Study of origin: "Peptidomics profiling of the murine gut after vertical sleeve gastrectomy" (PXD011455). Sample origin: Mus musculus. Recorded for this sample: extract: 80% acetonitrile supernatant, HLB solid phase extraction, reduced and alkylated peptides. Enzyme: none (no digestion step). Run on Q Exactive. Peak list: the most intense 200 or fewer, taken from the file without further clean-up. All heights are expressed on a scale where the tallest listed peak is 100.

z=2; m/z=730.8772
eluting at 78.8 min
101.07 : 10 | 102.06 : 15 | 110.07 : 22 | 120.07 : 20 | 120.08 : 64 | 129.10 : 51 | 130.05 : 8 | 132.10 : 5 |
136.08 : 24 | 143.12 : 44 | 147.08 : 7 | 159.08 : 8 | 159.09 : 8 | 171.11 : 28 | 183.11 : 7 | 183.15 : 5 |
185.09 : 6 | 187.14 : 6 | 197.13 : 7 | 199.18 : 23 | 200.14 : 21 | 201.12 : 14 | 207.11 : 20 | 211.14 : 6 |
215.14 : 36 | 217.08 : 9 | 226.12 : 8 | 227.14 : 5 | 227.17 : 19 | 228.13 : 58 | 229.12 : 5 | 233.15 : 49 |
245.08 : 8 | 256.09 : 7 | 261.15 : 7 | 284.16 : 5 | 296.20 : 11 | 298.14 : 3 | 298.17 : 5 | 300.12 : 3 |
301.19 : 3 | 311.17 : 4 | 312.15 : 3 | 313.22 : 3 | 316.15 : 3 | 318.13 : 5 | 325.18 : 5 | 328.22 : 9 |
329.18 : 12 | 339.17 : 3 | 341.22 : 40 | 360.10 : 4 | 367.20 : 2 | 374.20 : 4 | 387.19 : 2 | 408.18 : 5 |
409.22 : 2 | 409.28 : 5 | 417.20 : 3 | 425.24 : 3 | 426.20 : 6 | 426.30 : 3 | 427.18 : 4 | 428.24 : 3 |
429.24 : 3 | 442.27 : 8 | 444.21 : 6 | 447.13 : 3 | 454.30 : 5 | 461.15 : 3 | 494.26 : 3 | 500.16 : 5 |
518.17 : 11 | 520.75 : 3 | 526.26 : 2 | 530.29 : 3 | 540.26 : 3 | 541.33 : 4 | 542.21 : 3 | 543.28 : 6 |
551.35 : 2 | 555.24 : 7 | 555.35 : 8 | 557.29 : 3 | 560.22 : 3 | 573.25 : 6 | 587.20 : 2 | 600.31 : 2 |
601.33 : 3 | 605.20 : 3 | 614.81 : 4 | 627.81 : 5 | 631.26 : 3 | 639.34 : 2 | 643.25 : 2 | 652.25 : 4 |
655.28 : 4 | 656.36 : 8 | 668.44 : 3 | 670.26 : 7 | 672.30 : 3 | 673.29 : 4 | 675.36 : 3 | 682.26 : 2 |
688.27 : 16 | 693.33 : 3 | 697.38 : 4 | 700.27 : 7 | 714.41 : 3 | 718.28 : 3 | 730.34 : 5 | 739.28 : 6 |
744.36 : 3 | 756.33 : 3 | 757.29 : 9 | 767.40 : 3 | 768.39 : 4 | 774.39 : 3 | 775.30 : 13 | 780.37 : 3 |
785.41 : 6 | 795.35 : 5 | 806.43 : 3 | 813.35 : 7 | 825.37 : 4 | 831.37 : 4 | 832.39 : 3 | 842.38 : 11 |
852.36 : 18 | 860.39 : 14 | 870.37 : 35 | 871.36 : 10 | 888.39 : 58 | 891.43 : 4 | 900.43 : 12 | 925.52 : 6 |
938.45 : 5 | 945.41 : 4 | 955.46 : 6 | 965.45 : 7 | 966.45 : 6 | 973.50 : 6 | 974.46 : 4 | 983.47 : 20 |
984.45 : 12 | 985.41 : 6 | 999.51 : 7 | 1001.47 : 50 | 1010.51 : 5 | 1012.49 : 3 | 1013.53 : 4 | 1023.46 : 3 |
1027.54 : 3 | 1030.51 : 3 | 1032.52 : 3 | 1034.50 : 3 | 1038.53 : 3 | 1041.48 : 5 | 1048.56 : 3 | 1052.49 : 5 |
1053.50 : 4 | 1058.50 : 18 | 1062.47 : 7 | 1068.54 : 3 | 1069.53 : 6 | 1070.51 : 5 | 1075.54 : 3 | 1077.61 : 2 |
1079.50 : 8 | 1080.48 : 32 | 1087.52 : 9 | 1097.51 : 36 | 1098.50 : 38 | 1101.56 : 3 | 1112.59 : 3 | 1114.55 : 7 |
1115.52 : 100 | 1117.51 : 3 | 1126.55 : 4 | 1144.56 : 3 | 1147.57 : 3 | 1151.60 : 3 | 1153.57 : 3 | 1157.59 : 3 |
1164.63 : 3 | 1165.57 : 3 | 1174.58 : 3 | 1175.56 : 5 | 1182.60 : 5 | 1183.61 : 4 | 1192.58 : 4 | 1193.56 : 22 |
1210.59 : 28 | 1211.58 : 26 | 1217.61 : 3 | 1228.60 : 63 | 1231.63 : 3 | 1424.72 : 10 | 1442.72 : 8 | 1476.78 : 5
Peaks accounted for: y1 (120.07), y2 (233.15), b2 (171.11), b3 (228.13), b4 (329.18), b5 (444.21), b6 (573.25), b7 (688.27), b8 (775.30), b9 (888.39), b10 (1001.47), b11 (1115.52), b12 (1228.60), y1-H2O (102.06), y2-H2O (215.14), y3-H2O (328.22), y4-H2O (442.27), y5-H2O (555.35), y6-H2O (668.44), y10-H2O (1114.55), b4-H2O (311.17), b5-H2O (426.20), b6-H2O (555.24), b7-H2O (670.26), b8-H2O (757.29), b9-H2O (870.37), b10-H2O (983.47), b11-H2O (1097.51), b11-NH3 (1098.50), b12-H2O (1210.59), a2 (143.12), a3 (200.14), a4 (301.19), a11 (1087.52), internal GT (159.08), internal SI-H2O (183.11), internal IL-CO (199.18), internal SI (201.12), internal TD (217.08), internal IL (227.17), internal DE (245.08), internal DSI-H2O (298.14), internal DSI (316.15), internal ILN (341.22), internal DED (360.10), internal LGTD (387.19), internal DSIL (429.24), internal DEDS (447.13), internal ILNL (454.30), internal TDED (461.15), b12-H2O 13C (1211.58)
Best match: GLGTDEDSILNLLT, very high
PTMs: none
Monoisotopic mass: 1459.7406 Da
Mass error: -0.5 ppm
Matched intensity: 52%
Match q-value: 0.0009
Protein: Annexin A5 (Anxa5, P48036)
Residues: 28-41
Precursor neutral mass: 1459.740 Da
Stretches of unproven order: G1-L2